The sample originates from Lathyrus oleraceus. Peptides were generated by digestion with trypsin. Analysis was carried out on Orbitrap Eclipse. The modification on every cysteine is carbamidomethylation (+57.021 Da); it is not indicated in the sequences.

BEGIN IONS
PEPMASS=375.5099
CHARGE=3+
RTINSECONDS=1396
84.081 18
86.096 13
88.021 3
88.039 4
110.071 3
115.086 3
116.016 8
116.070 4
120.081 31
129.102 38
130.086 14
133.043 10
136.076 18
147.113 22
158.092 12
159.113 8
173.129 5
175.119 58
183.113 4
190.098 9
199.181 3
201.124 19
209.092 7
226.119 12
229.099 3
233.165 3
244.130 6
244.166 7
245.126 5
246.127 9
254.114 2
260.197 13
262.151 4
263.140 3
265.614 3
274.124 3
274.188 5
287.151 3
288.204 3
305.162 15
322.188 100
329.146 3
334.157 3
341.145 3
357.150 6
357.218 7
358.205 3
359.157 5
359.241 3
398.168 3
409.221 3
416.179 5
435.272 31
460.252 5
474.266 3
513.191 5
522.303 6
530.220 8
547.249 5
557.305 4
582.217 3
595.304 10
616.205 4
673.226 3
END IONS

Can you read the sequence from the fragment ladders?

Since the precursor at m/z 375.5099 has charge 3+, its neutral mass is 1123.508 Da.

y ions: C-terminus first, starting mass water plus a proton (19.018):
y1 175.119: +156.101 = R
y2 322.188: +147.069 = F
y3 435.272: +113.084 = L/I
y4 595.304: +160.032 = C(+57.02)
The whole peptide (MH+) lies 529.21 above the last y ion, matching residues left unassigned

The b ions, taken from the N-terminus, build up from a proton (1.007):
b2 244.130: +243.123 = tentatively D + K, or R + S, order unknown
b3 359.157: +115.027 = D
b4 416.179: +57.022 = G
b5 530.220: +114.041 = N

What the steps support is [gap 243.123]DGNCLFR; they leave the rest open. Read L as L or I.

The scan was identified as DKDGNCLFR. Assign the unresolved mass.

243.123: DK, 243.122 by calculation
Calculated mass 1123.508 Da; observed 1123.508 Da.

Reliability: firm
Annotated peaks: immonium K-NH3 = 84.08; immonium L/I = 86.10; a_1 = 88.04; immonium F = 120.08; immonium C(cam) = 133.04; y_1-NH3 = 158.09; y_1 = 175.12; b_2-H2O = 226.12; b_2 = 244.13; internal CL-CO = 246.13; b_5++ = 265.61; internal CL = 274.12; y_2-NH3 = 305.16; y_2 = 322.19; b_3-H2O = 341.15; b_3 = 359.16; b_4-H2O = 398.17; b_4 = 416.18; y_3 = 435.27; b_5-NH3 = 513.19; b_5 = 530.22; y_4 = 595.30; b_6-NH3 = 673.23